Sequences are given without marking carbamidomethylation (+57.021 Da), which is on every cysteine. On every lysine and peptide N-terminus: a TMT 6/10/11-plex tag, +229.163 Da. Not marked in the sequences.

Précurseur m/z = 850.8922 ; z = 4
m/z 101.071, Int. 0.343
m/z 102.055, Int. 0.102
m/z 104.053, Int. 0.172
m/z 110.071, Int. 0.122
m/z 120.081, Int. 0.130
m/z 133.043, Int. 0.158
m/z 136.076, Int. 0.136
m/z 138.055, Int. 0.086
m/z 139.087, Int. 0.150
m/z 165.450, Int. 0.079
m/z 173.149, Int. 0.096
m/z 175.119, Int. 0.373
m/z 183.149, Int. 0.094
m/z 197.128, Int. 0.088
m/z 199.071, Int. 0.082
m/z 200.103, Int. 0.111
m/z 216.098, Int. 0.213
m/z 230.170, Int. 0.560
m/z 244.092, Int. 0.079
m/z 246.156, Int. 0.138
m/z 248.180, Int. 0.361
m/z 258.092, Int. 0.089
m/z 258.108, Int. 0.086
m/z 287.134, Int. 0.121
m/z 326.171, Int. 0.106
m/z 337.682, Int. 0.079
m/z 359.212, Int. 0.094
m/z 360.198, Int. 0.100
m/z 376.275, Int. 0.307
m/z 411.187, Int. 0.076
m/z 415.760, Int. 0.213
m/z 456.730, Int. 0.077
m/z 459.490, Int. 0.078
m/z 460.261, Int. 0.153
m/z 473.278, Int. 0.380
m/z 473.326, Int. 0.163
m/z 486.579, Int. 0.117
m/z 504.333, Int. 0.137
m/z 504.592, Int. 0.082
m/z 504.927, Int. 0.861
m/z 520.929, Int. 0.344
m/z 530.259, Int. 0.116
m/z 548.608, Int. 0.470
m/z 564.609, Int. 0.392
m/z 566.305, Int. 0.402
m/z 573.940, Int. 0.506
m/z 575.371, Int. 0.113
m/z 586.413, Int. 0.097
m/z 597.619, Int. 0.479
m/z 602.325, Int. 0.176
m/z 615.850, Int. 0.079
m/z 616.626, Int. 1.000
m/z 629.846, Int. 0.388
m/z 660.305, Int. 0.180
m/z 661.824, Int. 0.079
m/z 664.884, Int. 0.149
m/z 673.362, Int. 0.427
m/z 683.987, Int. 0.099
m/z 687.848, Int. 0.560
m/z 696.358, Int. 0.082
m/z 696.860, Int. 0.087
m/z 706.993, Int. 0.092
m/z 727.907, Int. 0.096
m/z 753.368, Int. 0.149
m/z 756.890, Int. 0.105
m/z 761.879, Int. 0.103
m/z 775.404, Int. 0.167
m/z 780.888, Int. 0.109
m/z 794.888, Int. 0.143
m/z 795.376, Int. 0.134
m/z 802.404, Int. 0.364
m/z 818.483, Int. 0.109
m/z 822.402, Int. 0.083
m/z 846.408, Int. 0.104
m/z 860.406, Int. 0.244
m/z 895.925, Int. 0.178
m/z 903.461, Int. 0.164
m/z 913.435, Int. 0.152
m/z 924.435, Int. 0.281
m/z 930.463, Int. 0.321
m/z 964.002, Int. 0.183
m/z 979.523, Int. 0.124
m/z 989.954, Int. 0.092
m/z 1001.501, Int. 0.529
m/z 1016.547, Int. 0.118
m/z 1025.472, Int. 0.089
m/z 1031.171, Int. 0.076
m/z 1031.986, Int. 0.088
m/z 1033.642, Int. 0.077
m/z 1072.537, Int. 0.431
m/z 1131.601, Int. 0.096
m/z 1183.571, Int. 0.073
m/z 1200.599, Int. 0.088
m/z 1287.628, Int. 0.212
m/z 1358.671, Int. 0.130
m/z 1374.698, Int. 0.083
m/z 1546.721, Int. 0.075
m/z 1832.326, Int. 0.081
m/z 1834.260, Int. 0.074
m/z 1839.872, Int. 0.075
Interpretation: KQDDADQDMM(ox)MAGMASQAAQEAELNAR
Confidence: 45%
Alternatives: KQDDADQDMMM(ox)AGMASQAAQEAELNAR (prob. 40%); KQDDADQDMMMAGM(ox)ASQAAQEAELNAR (prob. 15%)
The site of the modification is ambiguous.
Source protein: Laminin subunit gamma-1 (Lamc1, P02468); Location: 1476-1502; Observed mass: 3399.540 Da
Annotation (first sequence): y1 175.119; y2 246.156; y3 360.198; y4 473.278; y5 602.325; y6 673.362; y7 802.404; y8 930.463; y9 1001.501; y10 1072.537; y11 1200.599; y12 1287.628; y13 1358.671; y15 1546.721; b3(2+) 415.760; b6 1131.601; b6(2+) 566.305; b8 1374.698; b8(2+) 687.848; b9(2+) 753.368; y8-17 913.435; y8-18(2+) 456.730; y11-17 1183.571; int. ASQ 287.134; immonium Q 101.071; immonium E 102.055; immonium M 104.053; whole tag 230.170

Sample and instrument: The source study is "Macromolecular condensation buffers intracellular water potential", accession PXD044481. The sample is from Mus musculus. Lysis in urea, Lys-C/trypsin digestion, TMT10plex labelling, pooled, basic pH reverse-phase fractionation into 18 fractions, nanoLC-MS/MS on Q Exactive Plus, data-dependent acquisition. Experimental condition: material: primary lung fibroblasts; tmt channels: control, hypoosmotic, hyperosmotic, low temperature, high temperature (duplicates) mixed in one run. Enzymatic digestion was performed using trypsin. Tandem mass spectra were obtained by HCD.